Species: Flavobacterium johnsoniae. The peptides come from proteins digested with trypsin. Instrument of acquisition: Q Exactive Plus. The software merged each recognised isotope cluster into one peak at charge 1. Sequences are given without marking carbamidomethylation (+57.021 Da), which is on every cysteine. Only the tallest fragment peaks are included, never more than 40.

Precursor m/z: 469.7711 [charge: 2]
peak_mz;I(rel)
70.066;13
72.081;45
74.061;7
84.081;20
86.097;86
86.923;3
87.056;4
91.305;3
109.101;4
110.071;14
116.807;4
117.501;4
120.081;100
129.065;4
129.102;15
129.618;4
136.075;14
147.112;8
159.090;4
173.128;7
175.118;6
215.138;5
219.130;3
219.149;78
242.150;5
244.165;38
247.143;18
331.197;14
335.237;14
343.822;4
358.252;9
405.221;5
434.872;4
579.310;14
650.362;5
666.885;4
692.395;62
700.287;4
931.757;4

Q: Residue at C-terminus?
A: Lysine, symbol K.

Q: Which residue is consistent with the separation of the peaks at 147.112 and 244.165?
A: The step is 97.053; proline (P) has residue mass 97.053 and matches it.

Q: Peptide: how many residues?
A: The peptide has 8 residues.

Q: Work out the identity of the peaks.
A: 70.066: imm(P); 72.081: imm(V); 74.061: imm(T); 84.081: imm(K-NH3); 86.097: imm(L/I); 120.081: imm(F); 129.102: y1-H2O; 147.112: y1; 215.138: internal IT; 219.149: a2; 244.165: y2; 247.143: b2; 331.197: y3; 579.310: y5; 692.395: y6

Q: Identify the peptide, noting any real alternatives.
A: FVITFSPK
Estimated confidence: 0.99
Other candidates: none found

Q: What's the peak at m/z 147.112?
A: Peak at m/z 147.112, assigned y1: the last residue (K), charge 1+.

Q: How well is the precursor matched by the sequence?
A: Using the theoretical m/z of 469.7709, one obtains an error of +0.4 ppm.

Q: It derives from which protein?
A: Aminopeptidase (SAMN05444388_11423, A0A1M5UJM0), residues 910 to 917.

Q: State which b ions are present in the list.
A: b2.